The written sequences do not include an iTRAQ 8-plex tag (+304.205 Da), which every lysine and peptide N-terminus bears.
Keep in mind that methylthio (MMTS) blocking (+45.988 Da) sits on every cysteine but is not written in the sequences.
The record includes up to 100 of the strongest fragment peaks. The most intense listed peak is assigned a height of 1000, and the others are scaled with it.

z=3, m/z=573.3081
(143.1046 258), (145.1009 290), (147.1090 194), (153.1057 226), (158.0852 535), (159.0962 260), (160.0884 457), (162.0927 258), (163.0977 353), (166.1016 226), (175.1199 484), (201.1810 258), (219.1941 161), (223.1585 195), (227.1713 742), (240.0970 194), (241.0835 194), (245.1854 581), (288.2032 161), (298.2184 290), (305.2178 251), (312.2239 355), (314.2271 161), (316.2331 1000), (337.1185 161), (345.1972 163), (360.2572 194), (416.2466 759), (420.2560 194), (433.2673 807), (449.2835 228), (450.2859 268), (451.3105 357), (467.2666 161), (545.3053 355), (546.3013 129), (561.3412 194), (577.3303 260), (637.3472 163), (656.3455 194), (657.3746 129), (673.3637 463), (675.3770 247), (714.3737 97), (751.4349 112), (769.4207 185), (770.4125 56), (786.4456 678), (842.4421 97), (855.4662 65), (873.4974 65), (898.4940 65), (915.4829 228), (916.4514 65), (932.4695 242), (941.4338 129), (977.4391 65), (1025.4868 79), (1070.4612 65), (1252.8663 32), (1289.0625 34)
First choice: QQNQELQEQLR, 0.99
Modifications: only the fixed ones | Chemical formula: C64[13C]7H120N23[15N]O25 | Calculated mass: 1716.9062 Da | Mass error: -2.1 ppm | Matched intensity: 26% | Cleavages seen: 8 of 10 | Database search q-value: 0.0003 | From protein: Nuclear mitotic apparatus protein 1 (NUMA1, Q14980) | Protein positions: 1626-1636 | Precursor neutral mass: 1716.902 Da | Order not shown by the fragments: Q2-N3, E8-Q9
What each peak is:
b1 433.2673
y6 786.4456
y1 175.1199
y5 673.3637
y4 545.3053
b3 675.3770
b5 932.4695
y7 915.4829
y5-NH3 656.3455
y6-NH3 769.4207
y2 288.2032
b3-H2O 657.3746

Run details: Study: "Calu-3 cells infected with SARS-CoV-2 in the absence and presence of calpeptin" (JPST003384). Sample: Homo sapiens. Digested with trypsin. Mass spectrometer used: TripleTOF 5600.